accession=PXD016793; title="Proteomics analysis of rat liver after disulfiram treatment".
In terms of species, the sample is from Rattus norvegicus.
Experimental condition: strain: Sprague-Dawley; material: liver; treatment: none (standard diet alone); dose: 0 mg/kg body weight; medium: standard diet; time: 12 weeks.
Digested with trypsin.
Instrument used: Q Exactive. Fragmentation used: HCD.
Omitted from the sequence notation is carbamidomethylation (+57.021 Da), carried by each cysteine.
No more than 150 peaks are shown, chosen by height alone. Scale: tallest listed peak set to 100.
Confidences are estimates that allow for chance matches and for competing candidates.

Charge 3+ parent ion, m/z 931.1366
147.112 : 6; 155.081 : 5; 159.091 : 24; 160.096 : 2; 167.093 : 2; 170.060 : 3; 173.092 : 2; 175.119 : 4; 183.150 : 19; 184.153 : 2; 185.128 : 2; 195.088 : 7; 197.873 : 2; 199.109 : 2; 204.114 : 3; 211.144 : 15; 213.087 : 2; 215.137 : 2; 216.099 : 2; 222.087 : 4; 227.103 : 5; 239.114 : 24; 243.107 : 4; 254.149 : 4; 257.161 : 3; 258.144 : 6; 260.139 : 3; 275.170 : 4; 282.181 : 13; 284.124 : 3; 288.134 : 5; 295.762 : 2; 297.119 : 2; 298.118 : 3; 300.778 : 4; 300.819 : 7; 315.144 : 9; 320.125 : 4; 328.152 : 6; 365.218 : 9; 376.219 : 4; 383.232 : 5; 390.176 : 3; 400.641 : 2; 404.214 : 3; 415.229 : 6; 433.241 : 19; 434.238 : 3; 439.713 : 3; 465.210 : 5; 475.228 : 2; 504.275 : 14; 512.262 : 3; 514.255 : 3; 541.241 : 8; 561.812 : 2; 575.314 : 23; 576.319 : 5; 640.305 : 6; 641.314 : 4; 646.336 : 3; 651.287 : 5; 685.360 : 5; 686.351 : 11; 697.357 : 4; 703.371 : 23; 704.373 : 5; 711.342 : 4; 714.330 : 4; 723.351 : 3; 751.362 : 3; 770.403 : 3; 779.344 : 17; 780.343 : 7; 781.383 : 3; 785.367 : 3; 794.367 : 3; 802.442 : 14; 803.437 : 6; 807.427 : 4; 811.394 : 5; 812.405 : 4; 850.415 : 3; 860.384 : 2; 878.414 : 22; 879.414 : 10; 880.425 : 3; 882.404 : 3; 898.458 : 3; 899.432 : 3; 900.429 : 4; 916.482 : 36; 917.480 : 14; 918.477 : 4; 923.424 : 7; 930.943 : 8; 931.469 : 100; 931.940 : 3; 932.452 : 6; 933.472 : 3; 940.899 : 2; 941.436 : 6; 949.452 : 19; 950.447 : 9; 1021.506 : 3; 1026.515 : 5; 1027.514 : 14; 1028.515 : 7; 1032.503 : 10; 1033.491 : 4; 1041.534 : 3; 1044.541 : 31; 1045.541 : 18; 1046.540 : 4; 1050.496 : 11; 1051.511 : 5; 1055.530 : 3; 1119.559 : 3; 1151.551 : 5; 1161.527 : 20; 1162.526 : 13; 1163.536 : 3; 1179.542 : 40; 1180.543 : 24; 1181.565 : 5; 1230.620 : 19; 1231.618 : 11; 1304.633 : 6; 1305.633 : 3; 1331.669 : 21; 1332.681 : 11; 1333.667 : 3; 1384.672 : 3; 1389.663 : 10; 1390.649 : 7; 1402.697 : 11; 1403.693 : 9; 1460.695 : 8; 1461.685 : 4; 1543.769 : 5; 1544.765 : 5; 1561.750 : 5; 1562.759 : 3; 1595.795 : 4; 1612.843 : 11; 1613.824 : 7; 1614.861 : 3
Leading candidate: THPEWQVATEPIATWQNVQAAGTQK
Confidence: 99%
Modified residues: none
Calculated monoisotopic mass: 2790.3725 Da
Mass error: +5.5 ppm
Matched intensity: 67%
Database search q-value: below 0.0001
Fragment assignments: b10 = 1179.542, y9 = 916.482, y10 = 1044.541, b2 = 239.114, immonium W = 159.091, b10 iso1 = 1180.543, y7 = 703.371, y6 = 575.314, b7 = 878.414, y12 = 1331.669, b10-H2O = 1161.527, y11 = 1230.620, y4 = 433.241, internal PI-CO = 183.150, b8 = 949.452, y10 iso1 = 1045.541, b6 = 779.344, internal PI = 211.144, y8 = 802.442, y5 = 504.275, y10-NH3 = 1027.514, y9 iso1 = 917.480, internal PIA = 282.181, b10-H2O iso1 = 1162.526, y7-NH3 = 686.351, y13 = 1402.697, y11 iso1 = 1231.618, b9 = 1050.496, y15 = 1612.843, y12 iso1 = 1332.681, b12 = 1389.663, b7 iso1 = 879.414, b8 iso1 = 950.447, y13 iso1 = 1403.693, internal WQ = 315.144, internal PEWQ = 541.241, b6 iso1 = 780.343, y10-NH3 iso1 = 1028.515, y2-NH3 = 258.144, internal TEP = 328.152, internal PEWQV = 640.305, y4-H2O = 415.229, y1 = 147.112, b4 = 465.210, internal PE = 227.103, b5 = 651.287, internal AT-H2O = 155.081, internal TW = 288.134, b14 = 1561.750, y6 iso1 = 576.319, a10 = 1151.551, y7-H2O = 685.360, y7 iso1 = 704.373, internal PEWQV iso1 = 641.314, y10 iso2 = 1046.540, y2 = 275.170, y9 iso2 = 918.477, internal QN = 243.107, internal PEWQVA = 711.342, y3 = 376.219, b14 iso1 = 1562.759, y2-H2O = 257.161, internal TW-CO = 260.139, b10-H2O iso2 = 1163.536, b7 2+ = 439.713, b6 2+ = 390.176, a7 = 850.415, b14 2+ = 781.383, y10-NH3 2+ = 514.255, b8 2+ = 475.228, internal PI-CO iso1 = 184.153, immonium W iso1 = 160.096, internal PE-CO = 199.109, internal AT = 173.092, internal IA = 185.128